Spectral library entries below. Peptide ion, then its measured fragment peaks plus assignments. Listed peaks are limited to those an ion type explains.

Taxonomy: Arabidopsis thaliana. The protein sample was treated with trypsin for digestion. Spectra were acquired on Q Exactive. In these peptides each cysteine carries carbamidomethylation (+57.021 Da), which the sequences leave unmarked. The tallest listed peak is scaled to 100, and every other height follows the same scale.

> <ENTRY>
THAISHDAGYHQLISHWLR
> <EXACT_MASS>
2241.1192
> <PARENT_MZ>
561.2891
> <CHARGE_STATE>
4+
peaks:
381.683  26 b_7²⁺;
440.208  37 b_12³⁺;
477.899  12 b_13³⁺;
494.271  13 y_12³⁺;
510.267  7 b_5;
517.798  13 y_8-H2O²⁺;
536.024  32 y_18⁴⁺;
578.300  17 y_14³⁺;
595.772  26 b_11²⁺;
607.314  27 y_15³⁺;
611.350  24 y_4;
652.307  10 b_17³⁺;
659.799  24 b_12²⁺;
668.680  62 y_17³⁺;
680.352  9 y_5-H2O;
698.376  100 y_5;
705.375  21 y_11²⁺;
716.337  19 b_13²⁺;
740.893  18 y_12²⁺;
762.352  9 b_7;
798.409  58 y_13²⁺;
811.462  72 y_6;
815.380  15 b_8-H2O;
910.455  42 y_15²⁺;
924.551  63 y_7;
1052.606  43 y_8
//
Reliability: very strong, 99%